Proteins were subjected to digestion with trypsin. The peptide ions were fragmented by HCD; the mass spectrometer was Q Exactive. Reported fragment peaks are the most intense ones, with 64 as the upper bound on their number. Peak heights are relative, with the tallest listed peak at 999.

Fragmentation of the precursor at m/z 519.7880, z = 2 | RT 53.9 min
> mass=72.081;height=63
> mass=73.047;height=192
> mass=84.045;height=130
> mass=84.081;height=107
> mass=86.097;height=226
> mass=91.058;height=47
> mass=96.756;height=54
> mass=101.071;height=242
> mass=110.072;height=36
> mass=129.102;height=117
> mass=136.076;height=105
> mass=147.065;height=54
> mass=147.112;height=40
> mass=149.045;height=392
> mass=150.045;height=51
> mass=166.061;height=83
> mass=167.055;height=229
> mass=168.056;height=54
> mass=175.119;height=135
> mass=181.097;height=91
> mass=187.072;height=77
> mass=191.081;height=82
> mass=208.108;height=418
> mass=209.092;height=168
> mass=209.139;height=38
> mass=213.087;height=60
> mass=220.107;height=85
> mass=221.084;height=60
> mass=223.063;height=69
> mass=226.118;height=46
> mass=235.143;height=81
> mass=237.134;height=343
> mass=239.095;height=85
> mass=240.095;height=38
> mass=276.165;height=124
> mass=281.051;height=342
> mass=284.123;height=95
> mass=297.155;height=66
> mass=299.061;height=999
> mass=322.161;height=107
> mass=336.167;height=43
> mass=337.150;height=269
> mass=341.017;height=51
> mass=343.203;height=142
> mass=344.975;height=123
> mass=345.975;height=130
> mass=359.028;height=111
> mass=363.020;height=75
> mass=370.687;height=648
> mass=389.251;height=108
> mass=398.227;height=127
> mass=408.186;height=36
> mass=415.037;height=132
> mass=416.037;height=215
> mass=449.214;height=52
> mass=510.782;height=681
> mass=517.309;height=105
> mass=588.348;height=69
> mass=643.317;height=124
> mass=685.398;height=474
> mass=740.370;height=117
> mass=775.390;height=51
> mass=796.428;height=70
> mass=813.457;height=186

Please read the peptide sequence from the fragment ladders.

Converting the precursor at m/z 519.7880 (2+) to neutral mass gives 1037.561 Da.

The y ladder begins at 19.018 (water plus a proton) and is read from the C-terminus:
y1 175.119: +156.101 = R
y2 276.165: +101.046 = T
y3 389.251: +113.086 = L/I
y4 517.309: +128.058 = Q
y5 588.348: +71.039 = A
y6 685.398: +97.050 = P
y7 813.457: +128.059 = Q
Gap from the last y ion to MH+: 225.11 = a gap that may be P + Q (this step gives no order)

These steps get as far as {225.11}QPAQLTR, leaving the gaps open. Any L could be I.

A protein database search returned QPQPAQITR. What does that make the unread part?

QP accounts for the 225.11 gap (calc. 225.111).
Its calculated mass is 1037.562 Da, and the precursor gives 1037.561.

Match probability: 0.99
Labelled peaks:
- 175.12: y1
- 276.17: y2
- 389.25: y3
- 517.31: y4
- 588.35: y5
- 685.40: y6
- 343.20: y6(2+)
- 813.46: y7
- 226.12: b2
- 796.43: y7-NH3
- 398.23: y7-H2O(2+)
- 208.11: b2-H2O
- 209.09: b2-NH3
- 336.17: b3-H2O
- 337.15: b3-NH3
- 101.07: a1
- 510.78: parent-H2O(2+)
- 297.16: internal QPA
- 84.05: immonium Q-NH3
- 86.10: immonium L/I